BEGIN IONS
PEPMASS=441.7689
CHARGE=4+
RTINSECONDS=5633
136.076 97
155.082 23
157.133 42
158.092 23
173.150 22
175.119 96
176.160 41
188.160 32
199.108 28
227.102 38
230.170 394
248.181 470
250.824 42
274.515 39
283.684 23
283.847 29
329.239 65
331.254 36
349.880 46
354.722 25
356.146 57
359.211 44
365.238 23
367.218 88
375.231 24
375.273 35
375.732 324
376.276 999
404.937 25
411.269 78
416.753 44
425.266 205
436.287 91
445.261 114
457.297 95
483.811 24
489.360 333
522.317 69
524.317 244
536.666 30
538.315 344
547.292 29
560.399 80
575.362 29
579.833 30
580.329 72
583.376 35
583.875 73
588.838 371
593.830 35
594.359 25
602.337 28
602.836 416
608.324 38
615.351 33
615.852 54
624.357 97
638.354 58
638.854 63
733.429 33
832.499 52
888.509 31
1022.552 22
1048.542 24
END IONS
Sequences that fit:
#1 (+229.16)-VQHRVPEEALK(+229.16) (prob. 0.99)
Monoisotopic mass: 1763.0459 Da
Precursor error: +0.3 ppm
Share of listed intensity explained: 59%
Cleavages seen: 9 of 10
Species: Homo sapiens
Measured neutral mass: 1763.046 Da
Peaks accounted for: y1 376.28, b8++ 602.84, tag ion 230.17, b7++ 538.32, y2 489.36, b4++ 375.73, b5++ 425.27, b2 457.30, b4-NH3++ 367.22, y3 560.40, b1 329.24, b9++ M+1 638.85, b9++ 638.35, PEE internal 356.15, b5-NH3 832.50, b5-NH3++ 416.75, b7+++ 359.21, b4+++ 250.82, PE internal 227.10, b8-H2O++ 593.83, b4-NH3 733.43, b5+++ 283.85, PE-CO internal 199.11, b3 594.36

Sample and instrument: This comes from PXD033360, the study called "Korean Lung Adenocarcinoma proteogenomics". Source organism: Homo sapiens. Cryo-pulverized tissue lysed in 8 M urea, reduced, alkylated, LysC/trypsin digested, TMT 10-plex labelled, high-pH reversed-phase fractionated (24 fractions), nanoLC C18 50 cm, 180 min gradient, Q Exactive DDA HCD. The sample: material: lung tissue; clinical group: never-smoker lung adenocarcinoma without EGFR or ALK alteration; extract: tryptic peptides, high-pH reversed-phase fraction, global proteome; fraction: 15. Digestion of the proteins employed trypsin. The measurements used Q Exactive as the mass spectrometer and HCD for fragmentation.